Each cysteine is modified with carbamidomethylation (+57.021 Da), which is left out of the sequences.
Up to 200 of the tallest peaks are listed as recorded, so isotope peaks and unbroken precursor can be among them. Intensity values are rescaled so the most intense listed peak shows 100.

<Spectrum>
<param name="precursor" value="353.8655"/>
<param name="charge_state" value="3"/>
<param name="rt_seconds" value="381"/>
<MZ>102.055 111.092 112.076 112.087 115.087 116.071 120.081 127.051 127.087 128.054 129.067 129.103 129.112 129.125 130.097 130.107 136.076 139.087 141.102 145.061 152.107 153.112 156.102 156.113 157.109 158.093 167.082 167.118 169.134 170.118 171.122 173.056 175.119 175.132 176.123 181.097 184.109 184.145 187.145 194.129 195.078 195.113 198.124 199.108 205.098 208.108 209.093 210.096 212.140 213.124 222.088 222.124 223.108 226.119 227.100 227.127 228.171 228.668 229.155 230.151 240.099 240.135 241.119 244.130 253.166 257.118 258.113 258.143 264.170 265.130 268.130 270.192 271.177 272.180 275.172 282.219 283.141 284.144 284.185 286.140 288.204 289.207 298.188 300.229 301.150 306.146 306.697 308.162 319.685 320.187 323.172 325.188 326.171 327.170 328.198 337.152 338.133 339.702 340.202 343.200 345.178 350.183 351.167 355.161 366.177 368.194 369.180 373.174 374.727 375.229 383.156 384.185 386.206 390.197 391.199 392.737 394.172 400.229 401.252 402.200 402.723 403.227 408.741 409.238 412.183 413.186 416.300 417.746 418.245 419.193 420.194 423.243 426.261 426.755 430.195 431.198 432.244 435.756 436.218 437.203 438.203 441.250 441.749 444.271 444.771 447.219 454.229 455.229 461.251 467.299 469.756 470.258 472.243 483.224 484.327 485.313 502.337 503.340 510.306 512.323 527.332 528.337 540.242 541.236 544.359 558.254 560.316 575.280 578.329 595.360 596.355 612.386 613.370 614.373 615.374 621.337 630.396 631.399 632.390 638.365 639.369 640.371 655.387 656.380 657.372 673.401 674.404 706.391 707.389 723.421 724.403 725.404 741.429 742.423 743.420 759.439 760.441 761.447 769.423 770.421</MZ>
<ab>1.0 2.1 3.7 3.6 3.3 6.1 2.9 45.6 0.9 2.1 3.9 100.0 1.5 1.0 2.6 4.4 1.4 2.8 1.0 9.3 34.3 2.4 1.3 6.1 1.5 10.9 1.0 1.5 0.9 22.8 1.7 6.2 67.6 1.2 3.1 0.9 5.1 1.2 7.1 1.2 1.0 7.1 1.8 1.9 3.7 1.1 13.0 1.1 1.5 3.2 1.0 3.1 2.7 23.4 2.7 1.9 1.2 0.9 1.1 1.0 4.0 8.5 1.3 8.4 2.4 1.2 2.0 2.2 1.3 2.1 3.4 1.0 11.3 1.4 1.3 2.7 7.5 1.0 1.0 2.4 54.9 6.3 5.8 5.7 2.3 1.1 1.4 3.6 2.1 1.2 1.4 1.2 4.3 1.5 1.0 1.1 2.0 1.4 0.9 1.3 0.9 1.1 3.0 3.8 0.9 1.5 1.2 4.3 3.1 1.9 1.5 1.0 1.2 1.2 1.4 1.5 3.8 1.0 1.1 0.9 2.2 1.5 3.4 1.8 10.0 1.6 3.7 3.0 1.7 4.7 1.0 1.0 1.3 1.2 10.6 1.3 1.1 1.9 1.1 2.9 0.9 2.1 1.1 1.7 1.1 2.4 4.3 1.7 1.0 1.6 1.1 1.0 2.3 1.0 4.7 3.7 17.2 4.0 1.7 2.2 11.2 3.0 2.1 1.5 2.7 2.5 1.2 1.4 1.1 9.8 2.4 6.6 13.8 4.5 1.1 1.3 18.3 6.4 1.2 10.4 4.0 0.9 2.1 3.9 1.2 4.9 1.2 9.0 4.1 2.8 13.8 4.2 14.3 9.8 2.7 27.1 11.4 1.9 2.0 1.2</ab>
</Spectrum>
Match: GDKEQK[hydroxyisobutyryl]LR
Probability: 0.90
PTMs: hydroxyisobutyrylation on K6; Chemical formula: C44H78N14O16; Theoretical neutral mass: 1058.5720 Da; Error: +2.5 ppm; Backbone bonds with an ion: 6 of 7; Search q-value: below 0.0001; Protein match: Calcineurin subunit B type 1 (Ppp3r1, Q63810); Position in protein: 86-93; Organism: Mus musculus; Measured neutral mass: 1058.575 Da; Order not shown by the fragments: G1-D2
Fragment assignments: [(102.055, "immonium E"), (112.087, "immonium R-NH3"), (145.061, "a2"), (157.109, "y1-H2O"), (158.093, "y1-NH3"), (173.056, "b2"), (175.119, "y1"), (176.123, "y1 isotope"), (270.192, "y2-H2O"), (271.177, "y2-NH3"), (272.180, "y2-NH3 isotope"), (283.141, "b3-H2O"), (284.144, "b3-H2O isotope"), (288.204, "y2"), (289.207, "y2 isotope"), (301.150, "b3"), (355.161, "internal-DKE-H2O"), (368.194, "internal-KEQ-H2O"), (373.174, "internal-DKE"), (386.206, "internal-KEQ"), (402.200, "a4"), (412.183, "b4-H2O"), (413.186, "b4-H2O isotope"), (430.195, "b4"), (431.198, "b4 isotope"), (435.756, "y6-NH3 2+"), (444.271, "y6 2+"), (444.771, "y6 2+ isotope"), (454.229, "internal-EQK[hydroxyisobutyryl]-H2O"), (455.229, "internal-EQK[hydroxyisobutyryl]-H2O isotope"), (472.243, "internal-EQK[hydroxyisobutyryl]"), (484.327, "y3-H2O"), (485.313, "y3-NH3"), (502.337, "y3"), (503.340, "y3 isotope"), (540.242, "b5-H2O"), (558.254, "b5"), (612.386, "y4-H2O"), (613.370, "y4-NH3"), (614.373, "y4-NH3 isotope"), (615.374, "y4-NH3 2nd isotope"), (630.396, "y4"), (631.399, "y4 isotope"), (741.429, "y5-H2O"), (759.439, "y5"), (760.441, "y5 isotope"), (761.447, "y5 2nd isotope")]

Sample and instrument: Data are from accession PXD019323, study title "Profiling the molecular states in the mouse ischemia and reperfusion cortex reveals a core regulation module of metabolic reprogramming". The biological source of the sample is Mus musculus. The enzyme used for digestion was trypsin. Fragmentation by HCD; spectra measured on Q Exactive Plus.